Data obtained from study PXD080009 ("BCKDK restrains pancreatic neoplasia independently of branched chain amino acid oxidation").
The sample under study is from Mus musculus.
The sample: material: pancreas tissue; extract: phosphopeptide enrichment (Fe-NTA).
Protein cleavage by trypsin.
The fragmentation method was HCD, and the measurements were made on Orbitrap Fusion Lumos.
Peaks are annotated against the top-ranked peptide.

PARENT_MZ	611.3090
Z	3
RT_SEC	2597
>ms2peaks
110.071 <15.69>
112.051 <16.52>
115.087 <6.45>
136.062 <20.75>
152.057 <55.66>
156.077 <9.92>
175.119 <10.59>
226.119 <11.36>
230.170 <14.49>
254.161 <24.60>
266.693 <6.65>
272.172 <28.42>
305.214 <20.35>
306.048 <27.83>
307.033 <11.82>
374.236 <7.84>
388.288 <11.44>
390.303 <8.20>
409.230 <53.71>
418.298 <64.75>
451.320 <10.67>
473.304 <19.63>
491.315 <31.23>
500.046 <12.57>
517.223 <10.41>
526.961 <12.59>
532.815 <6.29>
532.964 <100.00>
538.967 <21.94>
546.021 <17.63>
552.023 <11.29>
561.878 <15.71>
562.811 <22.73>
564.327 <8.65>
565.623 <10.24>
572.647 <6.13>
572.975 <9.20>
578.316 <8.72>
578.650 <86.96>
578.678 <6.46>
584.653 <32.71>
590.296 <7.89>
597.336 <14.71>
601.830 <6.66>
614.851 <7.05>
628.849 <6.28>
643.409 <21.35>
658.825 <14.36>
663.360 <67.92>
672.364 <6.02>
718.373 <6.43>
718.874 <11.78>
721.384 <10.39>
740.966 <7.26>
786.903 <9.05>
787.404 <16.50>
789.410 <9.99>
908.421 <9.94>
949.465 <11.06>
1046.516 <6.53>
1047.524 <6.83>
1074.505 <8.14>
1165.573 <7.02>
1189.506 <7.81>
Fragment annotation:
156.077 → y1 +H
409.230 → y3 +PR
1189.506 → y10
418.298 → b1 +[+304.2071]-L
643.409 → b3 +PQ
564.327 → b8++
628.849 → b9++ +E
658.825 → y12-H3PO4++
663.360 → b10-H3PO4++
390.303 → a1
578.650 → precursor-H3PO4+++
110.071 → immonium H
305.214 → cleaved tag
Sequence: [+304.2071]-LPQPSSGRES[+79.9663]PRH - 0.99
Mods: a TMTpro tag on the N-terminus and phosphorylation on S10 | Elemental formula: C68[13C]7H124N23[15N]2O26P | Monoisotopic mass: 1830.9063 Da | Intensity explained: 33% | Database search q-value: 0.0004 | Organism: Mus musculus | Order not shown by the fragments: P2-Q3, P4-R8, P11-R12